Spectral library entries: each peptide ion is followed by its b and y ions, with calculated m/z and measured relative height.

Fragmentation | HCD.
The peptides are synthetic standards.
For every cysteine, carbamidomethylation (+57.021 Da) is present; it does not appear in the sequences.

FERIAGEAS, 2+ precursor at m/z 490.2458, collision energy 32
106.050|28 "y1"
177.087|22 "y2"
277.118|3 "b2"
337.685|1 "b6²⁺"
402.206|4 "b7²⁺"
433.219|10 "b3"
546.303|5 "b4"
617.341|13 "b5"
674.362|24 "b6"
703.373|5 "y7"
803.405|100 "b7"
832.416|3 "y8"
874.442|15 "b8"

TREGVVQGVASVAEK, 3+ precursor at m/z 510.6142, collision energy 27
147.113|5 "y1"
272.148|3 "b5²⁺"
276.155|4 "y2"
302.669|2 "y6²⁺"
321.682|11 "b6²⁺"
347.193|9 "y3"
352.203|4 "y7²⁺"
385.711|8 "b7²⁺"
387.199|2 "b3"
414.222|18 "b8²⁺"
444.220|4 "b4"
444.743|9 "y9²⁺"
446.261|8 "y4"
463.756|4 "b9²⁺"
494.277|3 "y10²⁺"
499.275|1 "b10²⁺"
533.293|30 "y5"
543.289|85 "b5"
604.330|89 "y6"
642.357|67 "b6"
703.398|15 "y7"
760.420|100 "y8"
770.416|16 "b7"
827.437|41 "b8"
888.479|19 "y9"
926.505|2 "b9"

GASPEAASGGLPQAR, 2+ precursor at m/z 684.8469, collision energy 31
129.066|5 "b2"
175.119|5 "y1"
216.098|7 "b3"
246.156|4 "y2"
313.151|2 "b4"
374.215|2 "y3"
442.193|5 "b5"
471.267|54 "y4"
513.230|10 "b6"
577.302|79 "y12²⁺"
584.267|7 "b7"
584.352|6 "y5"
620.818|8 "y13²⁺"
641.373|19 "y6"
671.299|3 "b8"
698.394|56 "y7"
728.321|1 "b9"
785.426|100 "y8"
856.464|71 "y9"
898.427|2 "b11"
927.501|57 "y10"
1056.543|19 "y11"
1153.596|17 "y12"